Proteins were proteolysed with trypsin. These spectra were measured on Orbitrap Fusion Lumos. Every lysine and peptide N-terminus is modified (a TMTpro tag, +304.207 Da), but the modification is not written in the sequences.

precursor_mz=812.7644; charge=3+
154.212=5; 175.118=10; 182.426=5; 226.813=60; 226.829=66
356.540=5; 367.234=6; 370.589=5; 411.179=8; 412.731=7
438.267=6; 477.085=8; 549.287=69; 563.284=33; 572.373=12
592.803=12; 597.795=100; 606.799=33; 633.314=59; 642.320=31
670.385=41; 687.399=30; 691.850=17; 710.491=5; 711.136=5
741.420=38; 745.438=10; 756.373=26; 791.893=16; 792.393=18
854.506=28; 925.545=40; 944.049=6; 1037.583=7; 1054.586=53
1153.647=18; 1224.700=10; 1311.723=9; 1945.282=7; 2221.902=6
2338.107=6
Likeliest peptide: GPLDHD[-18.0106]GFSAVEAIAPGVIER (probable, 85%)
PTMs: dehydration on D6; Chemical formula: C103[13C]7H171N27[15N]2O33; Monoisotopic mass: 2435.2770 Da; Precursor mass error: -2.3 ppm; Explained intensity: 68%; Bonds covered: 12 of 20; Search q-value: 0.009; Stretches of unproven order: G1-L3, D6-F8, P16-E20
Fragment annotation: 175.12 -> y1 +R, 670.39 -> y6, 741.42 -> y7 +A, 854.51 -> y8 +I, 925.55 -> y9 +A, 1054.59 -> y10 +E, 1153.65 -> y11 +V, 1224.70 -> y12 +A, 1311.72 -> y13 +S, 572.37 -> b3 +GPL, 687.40 -> b4 +D, 412.73 -> b5++ +H, 563.28 -> b8++ +D[-18.0106]GF, 606.80 -> b9++ +S, 642.32 -> b10++ +A, 691.85 -> b11++ +V, 756.37 -> b12++ +E, 791.89 -> b13++ +A, 597.80 -> b9-H2O++, 633.31 -> b10-H2O++, 367.23 -> internal PGVI, 792.39 -> b13++ iso1